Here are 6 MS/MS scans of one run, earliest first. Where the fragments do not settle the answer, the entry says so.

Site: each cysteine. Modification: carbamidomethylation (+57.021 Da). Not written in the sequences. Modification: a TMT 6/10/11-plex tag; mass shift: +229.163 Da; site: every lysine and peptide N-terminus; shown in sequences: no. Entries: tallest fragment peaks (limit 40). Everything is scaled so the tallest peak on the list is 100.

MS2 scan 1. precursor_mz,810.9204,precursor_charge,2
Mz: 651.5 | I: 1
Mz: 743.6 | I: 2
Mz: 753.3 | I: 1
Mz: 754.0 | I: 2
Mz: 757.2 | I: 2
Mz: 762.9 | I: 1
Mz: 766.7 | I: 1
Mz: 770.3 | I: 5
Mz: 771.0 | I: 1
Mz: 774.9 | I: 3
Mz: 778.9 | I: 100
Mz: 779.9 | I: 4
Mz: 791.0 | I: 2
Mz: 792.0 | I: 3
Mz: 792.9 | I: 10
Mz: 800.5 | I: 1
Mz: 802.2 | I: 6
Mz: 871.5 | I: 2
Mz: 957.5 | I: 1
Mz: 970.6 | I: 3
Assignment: NQQSLAVSNM[+15.9949]GAR
Confidence in the match: fairly confident
PTMs: oxidation on M10; Error: +0.6 ppm; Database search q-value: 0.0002; Organism: Homo sapiens; Neutral mass: 1619.826 Da
Fragment matches: [(802.2, "p-H2O^2"), (970.6, "b7")]

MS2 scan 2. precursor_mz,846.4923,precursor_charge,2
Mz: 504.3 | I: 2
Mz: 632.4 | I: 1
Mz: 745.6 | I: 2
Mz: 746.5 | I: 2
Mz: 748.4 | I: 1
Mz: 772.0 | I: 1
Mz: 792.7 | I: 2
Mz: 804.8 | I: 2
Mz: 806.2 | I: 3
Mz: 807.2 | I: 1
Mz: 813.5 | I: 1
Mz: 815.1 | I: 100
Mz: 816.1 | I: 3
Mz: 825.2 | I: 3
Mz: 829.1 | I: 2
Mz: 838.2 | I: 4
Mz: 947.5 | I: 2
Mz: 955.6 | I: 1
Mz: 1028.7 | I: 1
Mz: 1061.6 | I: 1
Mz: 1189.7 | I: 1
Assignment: EQLM[+15.9949]TVLQAGK
Confidence in the match: fairly confident
PTMs: oxidation on M4; Error: +0.4 ppm; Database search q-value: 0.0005; Organism: Homo sapiens; Neutral mass: 1690.970 Da
Fragment matches: [(504.3, "y3"), (947.5, "b6"), (632.4, "y4")]

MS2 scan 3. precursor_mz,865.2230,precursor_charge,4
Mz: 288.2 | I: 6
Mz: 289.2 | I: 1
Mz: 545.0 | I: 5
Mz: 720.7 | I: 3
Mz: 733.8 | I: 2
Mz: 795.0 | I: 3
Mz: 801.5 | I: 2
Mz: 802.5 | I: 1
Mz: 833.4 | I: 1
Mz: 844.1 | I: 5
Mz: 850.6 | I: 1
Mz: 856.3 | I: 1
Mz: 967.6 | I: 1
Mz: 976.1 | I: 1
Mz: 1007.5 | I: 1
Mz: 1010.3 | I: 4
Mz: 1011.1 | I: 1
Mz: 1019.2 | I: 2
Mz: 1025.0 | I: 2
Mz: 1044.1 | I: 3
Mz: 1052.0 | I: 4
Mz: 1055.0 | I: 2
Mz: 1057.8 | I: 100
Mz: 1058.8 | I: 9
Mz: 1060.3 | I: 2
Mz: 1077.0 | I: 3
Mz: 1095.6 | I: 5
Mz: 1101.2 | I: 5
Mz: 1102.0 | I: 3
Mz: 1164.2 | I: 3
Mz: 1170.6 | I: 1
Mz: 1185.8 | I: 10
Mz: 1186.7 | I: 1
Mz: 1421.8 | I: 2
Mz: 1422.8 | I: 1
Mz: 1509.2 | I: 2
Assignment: VVTVSEYYLRPVSQQEFDKNTLDLR
Confidence in the match: fairly confident
PTMs: only the fixed ones; Error: -0.9 ppm; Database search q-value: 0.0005; Organism: Homo sapiens; Neutral mass: 3456.863 Da
Fragment matches: [(1057.8, "b23^3"), (1185.8, "b18^2 or y8-H2O"), (288.2, "y2"), (1095.6, "b24^3"), (545.0, "y7^2"), (1010.3, "y15^2"), (1044.1, "y24^3"), (720.7, "b10^2"), (1170.6, "b8"), (1007.5, "b7")]

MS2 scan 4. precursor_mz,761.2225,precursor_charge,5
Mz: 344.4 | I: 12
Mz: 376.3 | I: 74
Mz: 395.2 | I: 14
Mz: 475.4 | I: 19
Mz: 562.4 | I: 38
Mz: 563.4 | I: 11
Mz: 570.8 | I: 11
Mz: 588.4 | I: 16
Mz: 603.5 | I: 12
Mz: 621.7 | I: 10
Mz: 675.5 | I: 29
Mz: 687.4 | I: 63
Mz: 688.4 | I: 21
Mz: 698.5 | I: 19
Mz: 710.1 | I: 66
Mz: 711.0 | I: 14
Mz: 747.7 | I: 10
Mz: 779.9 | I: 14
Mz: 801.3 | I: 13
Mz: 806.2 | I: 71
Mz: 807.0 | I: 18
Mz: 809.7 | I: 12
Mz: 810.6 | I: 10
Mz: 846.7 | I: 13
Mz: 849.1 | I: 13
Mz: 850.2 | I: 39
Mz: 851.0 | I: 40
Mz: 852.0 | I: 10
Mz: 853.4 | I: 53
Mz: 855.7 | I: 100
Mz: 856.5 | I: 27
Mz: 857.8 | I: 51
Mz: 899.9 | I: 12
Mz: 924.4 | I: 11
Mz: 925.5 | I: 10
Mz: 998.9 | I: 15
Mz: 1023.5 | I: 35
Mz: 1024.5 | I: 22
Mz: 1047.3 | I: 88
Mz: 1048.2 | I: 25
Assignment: MNIVPIVNTNDAVVPPAEPNSDLQGVNVISVK
Confidence in the match: fairly confident
PTMs: only the fixed ones; Error: +0.2 ppm; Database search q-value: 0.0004; Organism: Homo sapiens; Neutral mass: 3801.076 Da
Fragment matches: [(1047.3, "y18^2"), (376.3, "y1"), (687.4, "b4"), (850.2, "y14^2"), (562.4, "y3"), (675.5, "y4"), (688.4, "b4 M+1"), (475.4, "y2"), (588.4, "b3"), (998.9, "y17^2"), (344.4, "b4^2"), (563.4, "y3 M+1")]

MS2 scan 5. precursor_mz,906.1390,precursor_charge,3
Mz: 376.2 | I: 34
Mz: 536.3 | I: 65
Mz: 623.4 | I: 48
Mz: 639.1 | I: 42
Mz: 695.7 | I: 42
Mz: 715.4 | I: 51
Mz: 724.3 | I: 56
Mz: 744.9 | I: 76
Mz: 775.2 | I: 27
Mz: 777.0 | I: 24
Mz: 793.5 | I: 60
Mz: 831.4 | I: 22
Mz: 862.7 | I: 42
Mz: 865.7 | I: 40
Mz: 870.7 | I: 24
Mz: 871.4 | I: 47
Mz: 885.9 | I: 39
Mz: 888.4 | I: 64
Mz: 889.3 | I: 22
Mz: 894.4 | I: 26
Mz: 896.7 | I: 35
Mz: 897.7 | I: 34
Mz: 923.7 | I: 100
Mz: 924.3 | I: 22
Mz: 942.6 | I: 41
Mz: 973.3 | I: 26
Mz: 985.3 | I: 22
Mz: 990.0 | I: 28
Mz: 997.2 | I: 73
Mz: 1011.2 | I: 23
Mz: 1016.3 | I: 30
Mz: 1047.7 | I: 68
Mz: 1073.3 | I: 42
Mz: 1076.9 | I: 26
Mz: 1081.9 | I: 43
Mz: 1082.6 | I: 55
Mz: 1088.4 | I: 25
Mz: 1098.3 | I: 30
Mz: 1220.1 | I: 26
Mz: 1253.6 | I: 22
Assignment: LALM[+15.9949]LNDMELVEDIFTSCK
Confidence in the match: tentative
Other contenders: LALMLNDM[+15.9949]ELVEDIFTSCK - doubtful
Localization is not certain.
Organism: Homo sapiens; Neutral mass: 2715.395 Da
Fragment matches (top candidate): [(923.7, "b14^2"), (744.9, "b11^2"), (997.2, "b15^2"), (1047.7, "b16^2"), (536.3, "y2"), (724.3, "y4"), (623.4, "y3"), (871.4, "y5"), (695.7, "b10^2"), (639.1, "b9^2"), (376.2, "y1")]

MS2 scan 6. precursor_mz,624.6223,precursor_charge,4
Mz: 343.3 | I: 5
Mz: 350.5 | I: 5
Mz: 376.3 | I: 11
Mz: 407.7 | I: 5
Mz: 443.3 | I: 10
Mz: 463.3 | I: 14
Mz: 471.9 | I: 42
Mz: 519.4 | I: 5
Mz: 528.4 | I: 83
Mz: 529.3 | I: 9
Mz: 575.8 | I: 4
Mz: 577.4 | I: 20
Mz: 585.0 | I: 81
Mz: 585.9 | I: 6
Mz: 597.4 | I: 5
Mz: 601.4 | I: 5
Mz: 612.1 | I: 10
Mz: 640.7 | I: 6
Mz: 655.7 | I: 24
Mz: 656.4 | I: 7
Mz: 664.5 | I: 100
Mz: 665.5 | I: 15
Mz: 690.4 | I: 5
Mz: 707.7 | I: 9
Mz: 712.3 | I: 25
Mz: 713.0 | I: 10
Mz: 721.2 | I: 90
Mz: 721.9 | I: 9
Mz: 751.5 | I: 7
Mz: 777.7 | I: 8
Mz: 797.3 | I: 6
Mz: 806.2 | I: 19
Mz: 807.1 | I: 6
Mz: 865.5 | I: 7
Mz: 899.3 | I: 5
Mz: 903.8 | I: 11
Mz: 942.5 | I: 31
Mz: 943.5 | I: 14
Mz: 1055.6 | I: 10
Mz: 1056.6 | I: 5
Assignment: IPCVDAGLISPLVQLLNSK
Confidence in the match: confident
PTMs: only the fixed ones; Error: +0.1 ppm; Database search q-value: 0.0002; Organism: Homo sapiens; Neutral mass: 2494.460 Da
Fragment matches: [(664.5, "y10^2"), (721.2, "y11^2"), (528.4, "b8^2"), (585.0, "b9^2"), (471.9, "b7^2"), (942.5, "b7"), (577.4, "y3"), (806.2, "y13^2"), (463.3, "y2"), (943.5, "b7 M+1"), (903.8, "b15^2"), (376.3, "y1"), (443.3, "b6^2"), (612.1, "y9-H2O^2"), (1055.6, "b8"), (777.7, "y12^2"), (690.4, "y4"), (343.3, "b1"), (1056.6, "b8 M+1"), (899.3, "y15^2"), (575.8, "b9-H2O^2")]

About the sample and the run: Species: Homo sapiens. Sample details: fraction: 17. For digestion, trypsin was used. The fragmentation method was CID, and the measurements were made on Orbitrap Fusion Lumos. Low-resolution MS/MS; allow 0.5 m/z on fragment masses.